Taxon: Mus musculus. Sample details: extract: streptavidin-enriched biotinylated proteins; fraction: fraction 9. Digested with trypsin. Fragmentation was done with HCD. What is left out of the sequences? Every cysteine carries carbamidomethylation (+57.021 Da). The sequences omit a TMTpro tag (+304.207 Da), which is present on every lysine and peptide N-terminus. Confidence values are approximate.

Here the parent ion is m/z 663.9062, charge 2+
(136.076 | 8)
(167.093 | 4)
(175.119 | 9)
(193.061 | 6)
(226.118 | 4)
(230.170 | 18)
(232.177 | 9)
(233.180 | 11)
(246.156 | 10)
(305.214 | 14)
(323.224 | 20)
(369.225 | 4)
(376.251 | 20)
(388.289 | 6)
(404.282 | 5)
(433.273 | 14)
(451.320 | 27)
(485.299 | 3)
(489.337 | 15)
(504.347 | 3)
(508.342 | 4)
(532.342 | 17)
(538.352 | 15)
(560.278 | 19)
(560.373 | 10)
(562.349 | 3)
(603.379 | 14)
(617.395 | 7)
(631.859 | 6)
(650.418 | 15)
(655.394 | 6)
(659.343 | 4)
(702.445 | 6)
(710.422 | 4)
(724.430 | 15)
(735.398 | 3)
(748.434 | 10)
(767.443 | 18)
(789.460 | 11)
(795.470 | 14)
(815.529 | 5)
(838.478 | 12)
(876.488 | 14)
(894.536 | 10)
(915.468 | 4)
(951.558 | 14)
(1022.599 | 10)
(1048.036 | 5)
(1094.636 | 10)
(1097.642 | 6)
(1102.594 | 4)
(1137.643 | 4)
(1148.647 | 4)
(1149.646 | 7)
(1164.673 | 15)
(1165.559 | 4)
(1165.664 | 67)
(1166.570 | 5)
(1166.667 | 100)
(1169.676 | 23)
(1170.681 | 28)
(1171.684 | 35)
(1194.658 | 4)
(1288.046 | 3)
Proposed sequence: ALAGMQK
Probability correct: 0.99
Also possible: none close
Mods: only the fixed ones
Formula: C46[13C]14H105N11[15N]4O15S
Theoretical neutral mass: 1325.7986 Da
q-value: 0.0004
From protein: Brefeldin A-inhibited guanine nucleotide-exchange protein 3 (Arfgef3, Q3UGY8)
Position in protein: 68-74
Protein's organism: Mus musculus
Observed mass: 1325.798 Da
Specificity: one end was not made by the enzyme
Identified fragments:
ion	m/z
y1	451.32
b1	376.25
y4	767.44
b2	489.34
intact tag	305.21
b6	876.49
y6	951.56
y5	838.48
b3	560.37
b5	748.43
b4	617.40
p-NH3^2+	655.39
y3	710.42
y2-NH3	562.35